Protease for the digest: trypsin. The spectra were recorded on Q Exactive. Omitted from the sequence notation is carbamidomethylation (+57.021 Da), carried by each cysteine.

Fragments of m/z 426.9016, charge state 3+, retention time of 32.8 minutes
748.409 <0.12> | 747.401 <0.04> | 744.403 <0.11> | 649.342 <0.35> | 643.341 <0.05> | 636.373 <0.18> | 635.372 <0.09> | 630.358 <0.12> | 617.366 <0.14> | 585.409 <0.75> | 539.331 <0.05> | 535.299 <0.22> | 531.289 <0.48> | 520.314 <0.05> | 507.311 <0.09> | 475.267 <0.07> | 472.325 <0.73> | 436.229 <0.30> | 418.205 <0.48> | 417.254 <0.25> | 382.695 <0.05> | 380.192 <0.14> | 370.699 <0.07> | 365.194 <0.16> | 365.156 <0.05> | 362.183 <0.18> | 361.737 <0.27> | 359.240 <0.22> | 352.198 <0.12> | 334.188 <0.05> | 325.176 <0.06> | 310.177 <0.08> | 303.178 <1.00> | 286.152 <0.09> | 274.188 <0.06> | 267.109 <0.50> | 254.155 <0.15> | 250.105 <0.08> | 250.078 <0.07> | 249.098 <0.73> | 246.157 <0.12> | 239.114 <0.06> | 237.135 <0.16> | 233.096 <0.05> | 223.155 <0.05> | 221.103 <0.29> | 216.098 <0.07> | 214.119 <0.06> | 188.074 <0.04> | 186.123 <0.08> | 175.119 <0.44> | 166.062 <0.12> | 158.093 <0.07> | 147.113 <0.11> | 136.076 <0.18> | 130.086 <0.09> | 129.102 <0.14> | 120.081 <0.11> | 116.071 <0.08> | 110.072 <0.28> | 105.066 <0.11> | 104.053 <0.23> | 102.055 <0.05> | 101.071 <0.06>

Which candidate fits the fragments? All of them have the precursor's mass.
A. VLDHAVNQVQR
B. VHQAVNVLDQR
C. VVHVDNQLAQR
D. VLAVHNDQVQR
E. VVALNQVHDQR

Option B: VHQAVNVLDQR.

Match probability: 99%
Assignments: 101.071 is immonium Q; 110.072 is immonium H; 158.093 is y1-17; 175.119 is y1; 237.135 is b2; 286.152 is y2-17; 303.178 is y2; 325.176 is b6^2+; 365.194 is b3; 418.205 is y3; 436.229 is b4; 531.289 is y4; 535.299 is b5; 630.358 is y5; 649.342 is b6; 744.403 is y6; 748.409 is b7